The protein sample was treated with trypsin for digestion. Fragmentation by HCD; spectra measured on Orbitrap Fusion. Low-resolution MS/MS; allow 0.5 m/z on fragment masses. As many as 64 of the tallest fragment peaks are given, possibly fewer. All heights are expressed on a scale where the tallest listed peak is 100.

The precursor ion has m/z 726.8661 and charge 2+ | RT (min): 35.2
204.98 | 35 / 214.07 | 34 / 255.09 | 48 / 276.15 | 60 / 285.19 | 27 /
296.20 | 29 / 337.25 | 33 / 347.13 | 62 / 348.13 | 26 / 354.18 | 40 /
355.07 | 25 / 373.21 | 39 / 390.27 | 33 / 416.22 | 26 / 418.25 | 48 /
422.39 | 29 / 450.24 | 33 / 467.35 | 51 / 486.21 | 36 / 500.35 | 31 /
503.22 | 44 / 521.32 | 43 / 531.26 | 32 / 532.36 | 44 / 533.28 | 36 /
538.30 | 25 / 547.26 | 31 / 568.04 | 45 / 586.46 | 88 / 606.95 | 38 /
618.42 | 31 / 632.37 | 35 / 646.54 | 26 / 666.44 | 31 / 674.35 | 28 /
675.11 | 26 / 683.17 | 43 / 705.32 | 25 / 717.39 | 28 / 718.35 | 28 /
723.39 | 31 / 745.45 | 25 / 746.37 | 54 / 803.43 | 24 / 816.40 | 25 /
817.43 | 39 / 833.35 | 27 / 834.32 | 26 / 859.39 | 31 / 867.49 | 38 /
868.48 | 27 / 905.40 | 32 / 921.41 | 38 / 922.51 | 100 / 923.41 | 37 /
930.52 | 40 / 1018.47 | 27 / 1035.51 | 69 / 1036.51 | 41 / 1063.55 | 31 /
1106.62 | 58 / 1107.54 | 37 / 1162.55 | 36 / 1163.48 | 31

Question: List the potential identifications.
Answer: AAGM(ox)ALAQHPVVNAS (99%)

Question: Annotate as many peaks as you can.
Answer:
- 347.13: b4
- 390.27: y4
- 418.25: b5
- 531.26: b6
- 586.46: y6
- 674.35: b14^2
- 705.32: y7-H2O
- 723.39: y7
- 867.49: b9
- 868.48: b9 13C
- 922.51: y9
- 923.41: y9 13C
- 1018.47: y10-NH3
- 1035.51: y10
- 1036.51: y10 13C
- 1063.55: b11
- 1106.62: y11
- 1107.54: y11 13C
- 1162.55: b12
- 1163.48: b12 13C

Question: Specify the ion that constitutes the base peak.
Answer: m/z 922.51 is identified as y9, representing the last 9 residues (AQHPVVNAS), charge 1+.

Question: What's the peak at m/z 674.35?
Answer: Identity of m/z 674.35: b14^2 - the first 14 residues (AAGMALAQHPVVNA), charge 2+.

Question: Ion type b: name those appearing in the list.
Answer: b4, b5, b6, b9, b11, b12 and b14.

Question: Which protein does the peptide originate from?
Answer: Dihydrolipoyllysine-residue acetyltransferase component 4 of pyruvate dehydrogenase complex, chloroplastic (LTA2, Q9SQI8), residues 316 to 330; it is shared, with other genes numbering 2.